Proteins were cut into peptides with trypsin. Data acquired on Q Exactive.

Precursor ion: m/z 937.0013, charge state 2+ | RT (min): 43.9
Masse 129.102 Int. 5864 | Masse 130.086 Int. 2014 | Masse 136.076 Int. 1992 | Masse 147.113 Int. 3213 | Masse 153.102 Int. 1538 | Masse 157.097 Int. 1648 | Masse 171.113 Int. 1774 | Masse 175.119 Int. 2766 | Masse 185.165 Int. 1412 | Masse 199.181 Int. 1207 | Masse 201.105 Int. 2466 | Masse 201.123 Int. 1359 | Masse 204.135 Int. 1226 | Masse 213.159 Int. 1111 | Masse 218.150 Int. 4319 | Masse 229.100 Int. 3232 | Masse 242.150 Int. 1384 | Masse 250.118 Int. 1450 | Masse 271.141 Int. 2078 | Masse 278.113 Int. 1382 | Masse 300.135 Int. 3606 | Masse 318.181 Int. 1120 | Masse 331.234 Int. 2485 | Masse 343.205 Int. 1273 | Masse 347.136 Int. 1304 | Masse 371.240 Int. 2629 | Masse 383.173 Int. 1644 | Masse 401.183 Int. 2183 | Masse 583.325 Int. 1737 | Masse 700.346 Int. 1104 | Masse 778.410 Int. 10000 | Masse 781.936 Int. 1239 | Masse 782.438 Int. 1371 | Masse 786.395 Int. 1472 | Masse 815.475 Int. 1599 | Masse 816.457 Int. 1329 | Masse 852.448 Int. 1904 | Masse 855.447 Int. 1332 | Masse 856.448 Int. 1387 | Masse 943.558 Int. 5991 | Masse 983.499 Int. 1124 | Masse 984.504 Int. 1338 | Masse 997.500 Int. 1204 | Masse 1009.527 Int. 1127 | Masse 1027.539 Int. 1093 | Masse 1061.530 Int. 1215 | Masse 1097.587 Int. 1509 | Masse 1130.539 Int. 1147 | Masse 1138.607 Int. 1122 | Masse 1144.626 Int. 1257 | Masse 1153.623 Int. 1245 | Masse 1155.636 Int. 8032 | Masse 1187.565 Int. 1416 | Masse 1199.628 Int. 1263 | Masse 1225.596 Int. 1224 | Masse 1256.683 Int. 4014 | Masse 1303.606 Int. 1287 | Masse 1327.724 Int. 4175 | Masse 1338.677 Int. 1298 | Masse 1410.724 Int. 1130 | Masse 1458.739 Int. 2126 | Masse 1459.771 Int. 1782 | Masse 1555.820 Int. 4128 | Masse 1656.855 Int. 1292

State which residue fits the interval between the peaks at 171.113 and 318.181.
Subtraction gives 147.068, which matches the residue mass of phenylalanine (F) (147.068).

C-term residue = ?
Lysine, symbol K.

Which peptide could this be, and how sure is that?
{"LGFPMATPDLRDEVLAK": "99%"}

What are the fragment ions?
129.10: y1-H2O
130.09: y1-NH3
147.11: y1
153.10: b2-H2O
171.11: b2
185.17: internal-VL-CO
201.11: internal-PM-CO
201.12: y2-NH3
213.16: internal-VL
218.15: y2
229.10: internal-PM
300.14: internal-PMA
318.18: b3
331.23: y3
401.18: internal-PMAT
700.35: b7-H2O
778.41: y14(2+)
943.56: y8
1138.61: y10-NH3
1155.64: y10
1199.63: b11
1256.68: y11
1327.72: y12
1555.82: y14

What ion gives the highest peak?
The peak at m/z 778.410 comes from y14(2+), that is, the last 14 residues (PMATPDLRDEVLAK), charge 2+.

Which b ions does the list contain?
b2, b3 and b11.

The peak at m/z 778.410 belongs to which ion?
For m/z 778.410, the assignment is y14(2+): the last 14 residues (PMATPDLRDEVLAK), charge 2+.